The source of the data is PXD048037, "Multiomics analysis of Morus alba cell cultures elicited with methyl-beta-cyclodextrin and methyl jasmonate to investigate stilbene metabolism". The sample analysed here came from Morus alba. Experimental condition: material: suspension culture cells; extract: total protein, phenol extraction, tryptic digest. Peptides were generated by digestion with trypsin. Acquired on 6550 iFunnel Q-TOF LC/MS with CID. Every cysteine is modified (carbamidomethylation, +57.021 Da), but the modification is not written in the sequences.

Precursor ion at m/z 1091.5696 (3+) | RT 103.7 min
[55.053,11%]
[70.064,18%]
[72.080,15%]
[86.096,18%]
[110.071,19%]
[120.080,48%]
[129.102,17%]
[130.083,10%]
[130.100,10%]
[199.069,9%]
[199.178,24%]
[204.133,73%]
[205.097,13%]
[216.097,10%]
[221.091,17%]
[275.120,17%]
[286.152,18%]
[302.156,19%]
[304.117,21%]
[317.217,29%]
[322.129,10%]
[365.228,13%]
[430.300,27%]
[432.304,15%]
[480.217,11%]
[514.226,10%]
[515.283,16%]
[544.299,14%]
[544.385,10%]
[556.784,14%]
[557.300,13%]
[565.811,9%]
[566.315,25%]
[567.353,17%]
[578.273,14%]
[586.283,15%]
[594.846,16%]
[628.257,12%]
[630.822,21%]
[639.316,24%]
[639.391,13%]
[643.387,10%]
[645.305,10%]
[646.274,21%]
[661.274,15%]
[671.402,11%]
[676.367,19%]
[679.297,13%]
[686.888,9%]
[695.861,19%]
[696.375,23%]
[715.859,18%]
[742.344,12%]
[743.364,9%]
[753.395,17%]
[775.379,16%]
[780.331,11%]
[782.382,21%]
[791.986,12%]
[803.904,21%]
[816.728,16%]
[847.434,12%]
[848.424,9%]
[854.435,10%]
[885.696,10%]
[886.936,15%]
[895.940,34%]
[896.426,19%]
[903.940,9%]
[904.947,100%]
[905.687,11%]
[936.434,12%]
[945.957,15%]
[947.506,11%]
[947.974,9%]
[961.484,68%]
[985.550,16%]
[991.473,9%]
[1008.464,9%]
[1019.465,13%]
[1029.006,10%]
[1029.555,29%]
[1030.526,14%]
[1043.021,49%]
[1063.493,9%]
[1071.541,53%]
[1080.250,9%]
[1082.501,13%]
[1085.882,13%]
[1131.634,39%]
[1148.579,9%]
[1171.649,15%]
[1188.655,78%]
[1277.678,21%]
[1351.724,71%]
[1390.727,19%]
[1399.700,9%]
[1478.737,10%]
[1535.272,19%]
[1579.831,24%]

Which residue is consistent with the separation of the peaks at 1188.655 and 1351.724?
The gap equals 163.069 and corresponds to tyrosine (Y), which has a residue mass of 163.063.

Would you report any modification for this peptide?
None to report.

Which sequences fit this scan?
LIHHAVDSGVTFLDTSDLYGPFTNEILLGK
Confidence in the match: 99%
Other possibilities: -

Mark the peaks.
204.133 → y2
317.217 → y3
430.300 → y4
1131.634 → y10
566.315 → y10^2+
1188.655 → y11
594.846 → y11^2+
1351.724 → y12
676.367 → y12^2+
1579.831 → y14
671.402 → b6
1029.555 → b10
515.283 → b10^2+
565.811 → b11^2+
1277.678 → b12
1390.727 → b13
753.395 → b14^2+
803.904 → b15^2+
847.434 → b16^2+
904.947 → b17^2+
961.484 → b18^2+
1043.021 → b19^2+
1071.541 → b20^2+
1478.737 → b27^2+
1535.272 → b28^2+
129.102 → y1-H2O
1171.649 → y11-NH3
895.940 → b17-H2O^2+
199.178 → a2
1085.882 → parent-NH3^3+
216.097 → internal TN
221.091 → internal YG
70.064 → immonium P
72.080 → immonium V
86.096 → immonium L/I
110.071 → immonium H
120.080 → immonium F

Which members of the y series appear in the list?
y2, y3, y4, y10, y11, y12 and y14.

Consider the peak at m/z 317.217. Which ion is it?
Assignment for m/z 317.217: y3, i.e. the last 3 residues (LGK), charge 1+.